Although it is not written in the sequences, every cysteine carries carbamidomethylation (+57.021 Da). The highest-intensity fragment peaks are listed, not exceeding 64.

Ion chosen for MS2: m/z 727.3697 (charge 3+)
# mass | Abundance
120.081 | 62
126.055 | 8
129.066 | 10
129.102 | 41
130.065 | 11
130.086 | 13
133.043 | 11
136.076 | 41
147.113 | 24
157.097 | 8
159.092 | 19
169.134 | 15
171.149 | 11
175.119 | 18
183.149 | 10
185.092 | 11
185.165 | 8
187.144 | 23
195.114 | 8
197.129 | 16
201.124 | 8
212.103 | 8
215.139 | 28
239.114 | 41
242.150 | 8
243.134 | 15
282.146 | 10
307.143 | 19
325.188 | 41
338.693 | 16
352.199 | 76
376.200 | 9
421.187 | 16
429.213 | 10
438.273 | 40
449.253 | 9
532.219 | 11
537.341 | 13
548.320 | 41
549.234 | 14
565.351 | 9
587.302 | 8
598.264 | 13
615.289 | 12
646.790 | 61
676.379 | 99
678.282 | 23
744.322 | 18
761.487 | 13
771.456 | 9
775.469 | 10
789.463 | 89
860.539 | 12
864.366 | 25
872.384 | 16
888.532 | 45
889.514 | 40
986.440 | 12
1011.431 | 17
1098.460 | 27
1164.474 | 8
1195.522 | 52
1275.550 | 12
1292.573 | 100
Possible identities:
1. THLPVQLVPPSFWEQNCK: secure
Elemental formula: C100H150N26O27S; Theoretical neutral mass: 2179.0884 Da; Precursor mass error: -0.5 ppm; Intensity explained: 77%; Bonds covered: 15 of 17; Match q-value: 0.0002; Protein match: Sulfotransferase (SULT1C, Q90WR6); Location: 119-136; Taxon: Gallus gallus; Measured neutral mass: 2179.087 Da
Annotated peaks:
ion	m/z
immonium F	120.08
y1-H2O	129.10
y1-NH3	130.09
immonium C(cam)	133.04
y1	147.11
internal-PS-CO	157.10
immonium W	159.09
internal-PV-CO	169.13
internal-PS	185.09
internal-PP	195.11
internal-PV	197.13
b2	239.11
internal-QL	242.15
internal-PPS	282.15
y2	307.14
internal-PVQ	325.19
b6(2+)	338.69
b3	352.20
y3	421.19
internal-PPSF	429.21
internal-LPVQ	438.27
b4	449.25
y4-NH3	532.22
internal-PVQLV	537.34
b5	548.32
y9(2+)	598.26
internal-PPSFW	615.29
y10(2+)	646.79
b6	676.38
y5	678.28
b7-H2O	771.46
b7	789.46
a8	860.54
y6	864.37
b8	888.53
y7	1011.43
y8	1098.46
y9	1195.52
y10-NH3	1275.55
y10	1292.57

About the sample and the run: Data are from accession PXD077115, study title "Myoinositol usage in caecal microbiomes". Taxon: Gallus gallus. Recorded for this sample: material: enrichment culture cell pellet from caecal digesta; treatment: 13C-labelled myo-inositol, 1 mM; dose: 1 mM; time: 8 hour incubation; medium: anaerobic minimal medium, 39 °C. The peptides result from digestion with trypsin. Precursors were fragmented using HCD; instrument: Q Exactive HF.